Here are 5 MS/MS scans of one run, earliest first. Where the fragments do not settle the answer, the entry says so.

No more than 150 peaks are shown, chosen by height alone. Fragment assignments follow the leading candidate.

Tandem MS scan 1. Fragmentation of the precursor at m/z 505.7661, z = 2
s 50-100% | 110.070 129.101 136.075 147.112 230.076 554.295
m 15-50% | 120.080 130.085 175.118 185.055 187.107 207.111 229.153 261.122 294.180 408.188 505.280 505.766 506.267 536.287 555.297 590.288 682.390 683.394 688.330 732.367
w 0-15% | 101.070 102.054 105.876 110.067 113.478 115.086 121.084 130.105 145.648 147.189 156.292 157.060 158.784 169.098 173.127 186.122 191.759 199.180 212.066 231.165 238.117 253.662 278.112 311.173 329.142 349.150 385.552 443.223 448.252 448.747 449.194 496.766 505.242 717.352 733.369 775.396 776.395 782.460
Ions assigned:
120.080: imm F
121.084: imm F iso1
129.101: y1-H2O
130.085: y1-NH3
130.105: y1-H2O iso1
136.075: imm Y
147.112: y1
212.066: b2-H2O
230.076: b2
261.122: int. PY
294.180: y2
329.142: b3
408.188: int. PYF
448.252: y7^2+
496.766: precursor-H2O^2+
505.766: precursor^2+
506.267: precursor^2+ iso1
536.287: b5-H2O
554.295: b5
555.297: b5 iso1
682.390: y5
683.394: y5 iso1
717.352: b6
Top candidate: N(deam)NVKPYFK
Confidence in the match: 0.80
Next best: NN(deam)VKPYFK - 0.15
The peaks do not settle the modification site.
Protein's organism: Flavobacterium johnsoniae

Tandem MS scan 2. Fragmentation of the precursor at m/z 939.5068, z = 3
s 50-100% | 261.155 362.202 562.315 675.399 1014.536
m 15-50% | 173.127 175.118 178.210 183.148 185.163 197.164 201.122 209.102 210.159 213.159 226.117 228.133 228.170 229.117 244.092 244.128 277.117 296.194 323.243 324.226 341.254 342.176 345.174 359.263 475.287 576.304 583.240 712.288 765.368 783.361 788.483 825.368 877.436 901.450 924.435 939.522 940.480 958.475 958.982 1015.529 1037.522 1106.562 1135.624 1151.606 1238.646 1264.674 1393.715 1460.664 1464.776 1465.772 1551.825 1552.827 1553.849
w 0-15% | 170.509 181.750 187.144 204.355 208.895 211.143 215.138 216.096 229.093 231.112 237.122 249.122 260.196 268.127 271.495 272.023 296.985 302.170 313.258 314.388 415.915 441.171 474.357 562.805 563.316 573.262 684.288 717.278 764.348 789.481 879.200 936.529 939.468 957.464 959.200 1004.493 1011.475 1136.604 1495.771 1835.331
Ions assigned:
210.159: b2-H2O
211.143: b2-NH3
228.170: b2
244.128: y2-NH3
261.155: y2
302.170: int. SLT
313.258: a3
323.243: b3-H2O
324.226: b3-NH3
341.254: b3
342.176: int. NNI
345.174: y3-NH3
362.202: y3
475.287: y4
562.315: y5
563.316: y5 iso1
576.304: b11^2+
675.399: y6
788.483: y7
789.481: y7 iso1
1014.536: b10
1151.606: b11
1264.674: b12
1551.825: y14
1552.827: y14 iso1
Top candidate: KVIVESTGEAHISSTFNNIIISLTNK as its M+1 isotope
Confidence in the match: 0.90
Next best: none
Protein's organism: Flavobacterium johnsoniae

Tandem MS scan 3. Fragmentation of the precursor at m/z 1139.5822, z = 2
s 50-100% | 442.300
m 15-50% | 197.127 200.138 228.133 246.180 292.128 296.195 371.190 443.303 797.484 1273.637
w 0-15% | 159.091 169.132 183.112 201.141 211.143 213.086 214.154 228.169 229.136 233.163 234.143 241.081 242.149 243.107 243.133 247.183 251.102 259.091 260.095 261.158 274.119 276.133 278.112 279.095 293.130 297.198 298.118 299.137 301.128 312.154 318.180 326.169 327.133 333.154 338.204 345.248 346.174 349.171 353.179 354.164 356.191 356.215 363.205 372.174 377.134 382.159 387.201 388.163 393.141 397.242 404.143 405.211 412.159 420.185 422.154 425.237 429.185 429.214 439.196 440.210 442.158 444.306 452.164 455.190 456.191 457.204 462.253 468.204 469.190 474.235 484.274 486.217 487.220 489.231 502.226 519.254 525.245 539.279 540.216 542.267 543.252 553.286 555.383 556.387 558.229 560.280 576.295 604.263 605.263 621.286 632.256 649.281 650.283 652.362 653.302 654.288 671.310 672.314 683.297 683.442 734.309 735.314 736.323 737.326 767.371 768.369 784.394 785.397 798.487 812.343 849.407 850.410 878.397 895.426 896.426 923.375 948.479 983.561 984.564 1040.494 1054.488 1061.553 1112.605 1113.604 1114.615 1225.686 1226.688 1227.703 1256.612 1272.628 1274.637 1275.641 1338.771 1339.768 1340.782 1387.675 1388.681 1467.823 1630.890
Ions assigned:
159.091: imm W
200.138: a2
201.141: a2 iso1
228.133: b2
228.169: y2-H2O
229.136: b2 iso1
246.180: y2
247.183: y2 iso1
296.195: int. PVV
297.198: int. PVV iso1
338.204: int. ILE-H2O
345.248: y3
353.179: b3-H2O
354.164: b3-NH3
356.191: int. NQL
356.215: int. ILE
371.190: b3
372.174: int. LE(me)D
404.143: int. E(me)DY-H2O
405.211: int. YQI
422.154: int. E(me)DY
429.185: int. WNQ
429.214: int. LEW
442.158: int. DYY
442.300: y4
443.303: y4 iso1
444.306: y4 iso2
455.190: int. YYQ
468.204: b4-H2O
469.190: b4-NH3
484.274: int. QILE
486.217: b4
487.220: b4 iso1
542.267: int. WNQL
543.252: int. LEWN
555.383: y5
556.387: y5 iso1
558.229: int. EWNQ
621.286: a5
632.256: b5-NH3
649.281: b5
650.283: b5 iso1
683.442: y6
797.484: y7
798.487: y7 iso1
812.343: b6
923.375: b7-NH3
983.561: y8
984.564: y8 iso1
1112.605: y9
1113.604: y9 iso1
1114.615: y9 iso2
1225.686: y10
1226.688: y10 iso1
1338.771: y11
1339.768: y11 iso1
1340.782: y11 iso2
Top candidate: NLE(me)DYYQILEWNQLPVVK
Confidence in the match: 0.90
Next best: none
Protein's organism: Flavobacterium johnsoniae

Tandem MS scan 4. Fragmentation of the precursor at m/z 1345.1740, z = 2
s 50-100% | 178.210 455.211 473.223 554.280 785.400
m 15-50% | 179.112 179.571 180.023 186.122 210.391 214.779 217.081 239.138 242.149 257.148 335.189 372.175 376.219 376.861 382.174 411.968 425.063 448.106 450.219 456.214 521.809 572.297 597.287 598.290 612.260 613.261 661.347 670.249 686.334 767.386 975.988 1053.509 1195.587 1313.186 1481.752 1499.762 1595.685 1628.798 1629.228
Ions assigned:
217.081: int. TD
239.138: b2-H2O
257.148: b2
335.189: y3
372.175: b3
376.219: int. VIY
450.219: y4
455.211: b4-H2O
456.214: b4-H2O iso1
473.223: b4
554.280: b5-H2O
572.297: b5
597.287: y5
598.290: y5 iso1
686.334: b6
767.386: b7-H2O
785.400: b7
1053.509: y9
1481.752: y13-H2O
1499.762: y13
1628.798: y14
Top candidate: (ac)-ITDTVNVIYEGYLINKDVFDSTK
Confidence in the match: 0.90
Next best: none
Protein's organism: Flavobacterium johnsoniae

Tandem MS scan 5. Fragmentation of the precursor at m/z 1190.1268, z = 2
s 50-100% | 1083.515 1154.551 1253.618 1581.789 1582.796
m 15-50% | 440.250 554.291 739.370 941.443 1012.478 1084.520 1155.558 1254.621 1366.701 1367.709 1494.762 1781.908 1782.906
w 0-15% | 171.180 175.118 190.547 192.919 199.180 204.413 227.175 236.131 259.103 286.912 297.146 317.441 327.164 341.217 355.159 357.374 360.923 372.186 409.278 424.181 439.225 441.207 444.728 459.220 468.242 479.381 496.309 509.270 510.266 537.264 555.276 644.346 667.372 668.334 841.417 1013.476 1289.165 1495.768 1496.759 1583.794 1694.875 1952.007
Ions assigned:
175.118: y1
199.180: a2
227.175: b2
259.103: int. NSG
341.217: b3
372.186: int. LNSG
468.242: b5-NH3
510.266: y4
667.372: b7-H2O
668.334: y6
739.370: y7
941.443: y8
1012.478: y9
1013.476: y9 iso1
1083.515: y10
1084.520: y10 iso1
1154.551: y11
1155.558: y11 iso1
1253.618: y12
1254.621: y12 iso1
1366.701: y13
1367.709: y13 iso1
1494.762: y14
1495.768: y14 iso1
1581.789: y15
1582.796: y15 iso1
1583.794: y15 iso2
1694.875: y16
1781.908: y17
1782.906: y17 iso1
1952.007: y19
Top candidate: ILNSGLSISQLVAAAW(ox)ASASTFR
Confidence in the match: 0.75
Next best: none

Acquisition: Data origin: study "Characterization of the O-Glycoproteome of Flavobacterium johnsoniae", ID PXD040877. Sample from Flavobacterium johnsoniae UW101. Sample details: strain: UW101; material: soluble fraction; extract: SDS-PAGE gel bands, trypsin digest. Cleavage enzyme: trypsin. The experiment used Orbitrap Fusion Lumos as its mass spectrometer.